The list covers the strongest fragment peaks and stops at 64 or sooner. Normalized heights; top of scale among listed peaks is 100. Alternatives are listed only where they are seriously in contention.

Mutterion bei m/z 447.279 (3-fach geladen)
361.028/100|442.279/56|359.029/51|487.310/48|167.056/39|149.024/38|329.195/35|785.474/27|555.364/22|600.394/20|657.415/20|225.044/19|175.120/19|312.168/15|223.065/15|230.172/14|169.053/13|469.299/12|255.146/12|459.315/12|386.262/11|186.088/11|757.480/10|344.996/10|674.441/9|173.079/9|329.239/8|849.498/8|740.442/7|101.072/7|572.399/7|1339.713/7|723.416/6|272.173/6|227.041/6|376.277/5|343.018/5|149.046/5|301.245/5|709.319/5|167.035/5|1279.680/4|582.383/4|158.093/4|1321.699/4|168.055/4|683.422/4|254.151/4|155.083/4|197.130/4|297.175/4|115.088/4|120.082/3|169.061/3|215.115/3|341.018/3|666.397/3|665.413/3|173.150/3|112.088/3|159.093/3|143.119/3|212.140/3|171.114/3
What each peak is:
101.072  Q immonium
112.088  R-NH3 immonium
143.119  LG-CO internal
155.083  GP internal
158.093  y1-NH3+
171.114  LG internal
175.120  y1+
186.088  GQ internal
230.172  intact tag
255.146  y2-NH3+
272.173  y2+
301.245  a1+
312.168  y3-NH3+
329.195  y3+
329.239  b1+
386.262  b2+
442.279  y4+
459.315  a3+
469.299  b3-H2O+
487.310  b3+
555.364  y5+
572.399  a4+
582.383  b4-H2O+
600.394  b4+
657.415  b5+
666.397  y6-NH3+
683.422  y6+
723.416  y7-NH3+
740.442  y7+
757.480  a6+
785.474  b6+
Top candidate: [TMT6plex]-VGTLGQILGPR
Probability correct: 0.99
Modifications: a TMT 6/10/11-plex tag on the N-terminus | Calculated monoisotopic mass: 1338.8186 Da | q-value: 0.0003 | Protein: Large ribosomal subunit protein uL1 (rplA, Q0K603) | Taxon: Cupriavidus necator | Peptide ends: one end was not made by the enzyme

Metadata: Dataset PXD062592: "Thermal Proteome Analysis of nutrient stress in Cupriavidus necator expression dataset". Organism(s): Cupriavidus necator H16. Experimental condition: strain: H16; material: cells. enzyme=trypsin. The spectra were recorded on Q Exactive. These are deconvoluted peaks, so an ion of higher charge, the precursor included, can appear at its 1+ m/z.